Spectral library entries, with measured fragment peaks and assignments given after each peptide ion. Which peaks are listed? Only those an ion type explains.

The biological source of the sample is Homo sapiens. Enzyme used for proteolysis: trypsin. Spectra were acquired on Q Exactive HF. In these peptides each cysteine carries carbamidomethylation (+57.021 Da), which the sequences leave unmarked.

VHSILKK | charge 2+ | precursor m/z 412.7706
m/z 110.07: 50.2 imm H
m/z 129.10: 100.0 y1-H2O+
m/z 130.09: 33.7 y1-NH3+
m/z 147.11: 44.6 y1+
m/z 209.14: 16.2 a2+
m/z 237.13: 49.9 b2+
m/z 257.20: 2.6 y2-H2O+
m/z 275.21: 10.4 y2+
m/z 306.16: 4.0 b3-H2O+
m/z 324.17: 9.3 b3+
m/z 354.23: 18.7 y6-H2O++
m/z 363.24: 32.9 y6++
m/z 388.29: 4.4 y3+
m/z 403.77: 4.2 prec-H2O++
m/z 419.24: 9.8 b4-H2O+
m/z 451.27: 3.7 int(HSIL)
m/z 550.33: 2.8 b5+
m/z 588.41: 27.8 y5+
m/z 725.46: 3.6 y6+
Probability: 99%